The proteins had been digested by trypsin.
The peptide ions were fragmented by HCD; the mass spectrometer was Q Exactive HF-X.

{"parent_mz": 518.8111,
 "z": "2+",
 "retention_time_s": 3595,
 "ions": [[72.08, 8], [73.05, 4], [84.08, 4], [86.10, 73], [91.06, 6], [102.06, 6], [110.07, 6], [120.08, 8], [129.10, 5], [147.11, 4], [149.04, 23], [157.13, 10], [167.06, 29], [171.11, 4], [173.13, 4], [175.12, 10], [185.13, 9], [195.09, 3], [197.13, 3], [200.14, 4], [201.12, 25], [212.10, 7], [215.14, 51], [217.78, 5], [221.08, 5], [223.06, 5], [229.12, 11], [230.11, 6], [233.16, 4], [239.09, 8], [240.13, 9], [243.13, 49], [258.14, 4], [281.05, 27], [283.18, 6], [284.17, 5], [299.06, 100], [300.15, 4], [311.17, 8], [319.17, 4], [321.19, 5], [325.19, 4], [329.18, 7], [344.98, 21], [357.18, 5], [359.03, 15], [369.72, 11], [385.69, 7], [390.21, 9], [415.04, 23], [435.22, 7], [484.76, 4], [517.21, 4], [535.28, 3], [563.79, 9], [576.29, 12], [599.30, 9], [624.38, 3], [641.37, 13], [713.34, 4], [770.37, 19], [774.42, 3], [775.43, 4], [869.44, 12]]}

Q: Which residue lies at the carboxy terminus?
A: K, that is, lysine.

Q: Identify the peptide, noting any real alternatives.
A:
  DLALNLLHK - 0.98

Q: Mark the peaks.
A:
- 84.08: K-NH3 immonium
- 86.10: L/I immonium
- 110.07: H immonium
- 129.10: y1-H2O
- 147.11: y1
- 201.12: a2
- 229.12: b2
- 284.17: y2
- 300.15: b3
- 624.38: y5
Apparently also in the isolation window: LEIAGTVVGHWAGSR/3 at m/z 518.28, with y1 175.12, b2 243.13, y3 319.17, y4 390.21, y5 576.29, y6 713.34, y7 770.37, y8 869.44